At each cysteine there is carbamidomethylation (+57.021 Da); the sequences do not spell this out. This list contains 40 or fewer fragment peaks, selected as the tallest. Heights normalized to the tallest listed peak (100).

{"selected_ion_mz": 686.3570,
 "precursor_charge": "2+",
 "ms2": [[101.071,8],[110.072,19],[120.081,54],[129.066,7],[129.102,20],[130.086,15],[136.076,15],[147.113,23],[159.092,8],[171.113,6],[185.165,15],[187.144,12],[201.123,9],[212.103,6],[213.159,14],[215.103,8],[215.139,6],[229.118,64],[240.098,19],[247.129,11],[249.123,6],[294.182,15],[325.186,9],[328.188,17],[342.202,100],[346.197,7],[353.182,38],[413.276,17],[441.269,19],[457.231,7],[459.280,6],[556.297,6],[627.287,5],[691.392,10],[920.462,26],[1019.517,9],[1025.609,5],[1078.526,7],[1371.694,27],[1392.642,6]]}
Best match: [Gln->pyro-Glu]-QQLVNDHFLFK, 99%
Mods: cyclisation to pyroglutamate on the N-terminus
Molecular formula: C65H94N16O17
Monoisotopic mass: 1370.6983 Da
Matched intensity: 41%
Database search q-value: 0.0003
Measured neutral mass: 1370.699 Da
Fragment annotation:
147.11	y1
294.18	y2
691.39	y5
346.20	y5²⁺
920.46	y7
240.10	b2
353.18	b3
1078.53	b9
129.10	y1-H2O
130.09	y1-NH3
212.10	a2
325.19	a3
101.07	imm. Q
110.07	imm. H
120.08	imm. F

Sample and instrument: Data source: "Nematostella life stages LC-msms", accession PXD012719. The sample was sourced from Nematostella vectensis. Proteins were cut into peptides with trypsin. Instrument = Q Exactive. Note that fragments of known charge are reported as if singly charged.